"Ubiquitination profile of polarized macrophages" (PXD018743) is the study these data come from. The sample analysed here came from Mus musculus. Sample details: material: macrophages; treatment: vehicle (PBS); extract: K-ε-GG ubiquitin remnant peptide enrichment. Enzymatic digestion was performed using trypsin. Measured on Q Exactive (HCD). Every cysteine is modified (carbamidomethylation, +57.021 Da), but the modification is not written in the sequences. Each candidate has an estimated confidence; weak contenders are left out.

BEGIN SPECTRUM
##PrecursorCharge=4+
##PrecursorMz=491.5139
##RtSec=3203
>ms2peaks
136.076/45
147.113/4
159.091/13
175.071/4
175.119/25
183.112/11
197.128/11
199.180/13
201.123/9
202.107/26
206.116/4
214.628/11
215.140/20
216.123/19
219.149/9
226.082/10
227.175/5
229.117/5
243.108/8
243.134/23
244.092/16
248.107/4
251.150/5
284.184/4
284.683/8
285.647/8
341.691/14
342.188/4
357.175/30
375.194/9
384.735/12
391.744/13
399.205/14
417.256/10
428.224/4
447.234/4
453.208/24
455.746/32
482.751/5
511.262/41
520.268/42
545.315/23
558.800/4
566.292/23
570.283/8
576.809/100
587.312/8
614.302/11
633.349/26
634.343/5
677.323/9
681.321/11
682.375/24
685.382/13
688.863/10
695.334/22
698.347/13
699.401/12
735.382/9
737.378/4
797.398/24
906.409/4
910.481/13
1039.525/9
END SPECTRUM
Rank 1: IDQVNQLLELDHQK(gg)R
Assignment confidence: confident, 99%
Modifications: a diglycine remnant of ubiquitin on K14 | Theoretical neutral mass: 1962.0283 Da | Precursor error: -0.9 ppm | Intensity explained: 60% | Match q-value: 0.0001 | Protein: COP9 signalosome complex subunit 2 (Cops2, P61202) | Neutral mass: 1962.026 Da
Identified fragments:
175.119	y1
199.180	internal LL-CO
201.123	a2
215.140	internal LE-CO
227.175	internal LL
229.117	b2
243.108	internal NQ
243.134	internal LE
244.092	internal DQ
341.691	y4(2+)
357.175	b3
399.205	y5(2+)
417.256	y2
447.234	y6-NH3(2+)
455.746	y6(2+)
511.262	y7-H2O(2+)
520.268	y7(2+)
545.315	y3
570.283	b5
576.809	y8(2+)
633.349	y9(2+)
681.321	b6-NH3
682.375	y4
688.863	y10-NH3(2+)
698.347	b6
797.398	y5
910.481	y6
1039.525	y7